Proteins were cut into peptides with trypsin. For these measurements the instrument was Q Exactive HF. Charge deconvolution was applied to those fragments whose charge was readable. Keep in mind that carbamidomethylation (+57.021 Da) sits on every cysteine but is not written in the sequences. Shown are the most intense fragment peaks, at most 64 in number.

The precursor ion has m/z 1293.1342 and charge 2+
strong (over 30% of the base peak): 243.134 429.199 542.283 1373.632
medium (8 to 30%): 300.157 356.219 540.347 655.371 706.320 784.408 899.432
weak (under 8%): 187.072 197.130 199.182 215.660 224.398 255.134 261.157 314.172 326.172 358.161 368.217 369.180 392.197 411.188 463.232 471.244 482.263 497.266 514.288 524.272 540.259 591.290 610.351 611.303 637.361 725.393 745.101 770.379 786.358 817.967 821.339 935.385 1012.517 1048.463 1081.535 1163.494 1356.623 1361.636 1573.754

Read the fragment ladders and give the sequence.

The precursor ion at m/z 1293.1342 carries charge 2+, so its neutral mass is 2584.254 Da.

With water plus a proton (19.018) as the starting point, the y ladder from the C-terminus reads:
y2 261.157: +242.139 = perhaps E + L/I, or K + N (order unknown)
y3 392.197: +131.040 = M
y4 463.232: +71.035 = A
y5 591.290: +128.058 = Q
y6 706.320: +115.030 = D
y7 821.339: +115.019 = D
y8 935.385: +114.046 = N
y9 1048.463: +113.078 = L/I
y10 1163.494: +115.031 = D
y12 1373.632: +210.138 = perhaps L/I + P (order unknown)
y14 1573.754: +200.122 = perhaps L/I + S, or T + V (order unknown)
From: last y ion; to: whole peptide (MH+); difference: 1011.51 = a gap (residues unknown)

b series read N-terminus first; origin at a proton (1.007):
b(n) 187.072: +186.065 = perhaps W, or A + D, or E + G (order unknown)
b(n) 300.157: +113.085 = L/I
b(n) 429.199: +129.042 = E
b(n) 542.283: +113.084 = L/I
b(n) 655.371: +113.088 = L/I
b(n) 784.408: +129.037 = E
b(n) 899.432: +115.024 = D
b(n) 1012.517: +113.085 = L/I

Reading, N- to C-terminus: {186.065}LELLEDL{200.122}{210.138}DLNDDQAM{242.139} (unresolved stretches are given as masses). L = Leu or Ile.

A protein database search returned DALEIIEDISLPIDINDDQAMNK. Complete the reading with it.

186.065 = DA (calculated 186.064)
200.122 = SL (calculated 200.116)
210.138 = PI (calculated 210.137)
242.139 = NK (calculated 242.138)
Total: 2584.258 Da calculated, 2584.254 Da from the precursor.

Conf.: 99%
Matched peaks:
y2: 261.157
y3: 392.197
y4: 463.232
y5: 591.290
y6: 706.320
y7: 821.339
y8: 935.385
y9: 1048.463
y10: 1163.494
y12: 1373.632
y14: 1573.754
b2: 187.072
b3: 300.157
b4: 429.199
b5: 542.283
b6: 655.371
b7: 784.408
b8: 899.432
b9: 1012.517
y12-17: 1356.623
b4-18: 411.188
b5-18: 524.272
b6-18: 637.361
b10-18: 1081.535
a5: 514.288
int. LE: 243.134
int. ALE: 314.172
int. PID: 326.172
int. LEI: 356.219
int. IED: 358.161
int. IIED: 471.244